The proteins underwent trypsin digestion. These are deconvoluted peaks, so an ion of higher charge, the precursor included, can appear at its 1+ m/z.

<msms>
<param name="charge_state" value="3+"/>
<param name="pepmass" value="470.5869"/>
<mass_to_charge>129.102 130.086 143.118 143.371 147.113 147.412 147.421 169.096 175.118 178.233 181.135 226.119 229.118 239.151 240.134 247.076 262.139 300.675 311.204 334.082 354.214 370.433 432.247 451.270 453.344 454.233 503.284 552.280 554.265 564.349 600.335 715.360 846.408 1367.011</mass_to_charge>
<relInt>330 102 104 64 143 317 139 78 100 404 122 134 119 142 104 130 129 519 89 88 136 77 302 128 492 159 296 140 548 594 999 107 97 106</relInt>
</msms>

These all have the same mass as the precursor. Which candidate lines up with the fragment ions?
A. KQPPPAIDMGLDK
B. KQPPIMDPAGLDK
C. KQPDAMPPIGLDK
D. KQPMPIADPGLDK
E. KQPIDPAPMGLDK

Answer: B
b and y ions matched in the spectrum: 5 for A, 12 for B, 4 for C, 5 for D and 4 for E.

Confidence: almost certain, 99%
Explained peaks: 129.102 (y1-H2O), 130.086 (y1-NH3), 147.113 (y1), 169.096 (b3-NH3^2), 226.119 (QP internal), 229.118 (LD internal), 239.151 (b2-H2O), 240.134 (b2-NH3), 247.076 (MD internal), 262.139 (y2), 300.675 (y6^2), 354.214 (b3), 432.247 (y4), 451.270 (b4), 454.233 (b8^2), 503.284 (y5), 554.265 (PPIMD internal), 564.349 (b5), 600.335 (y6), 715.360 (y7), 846.408 (y8)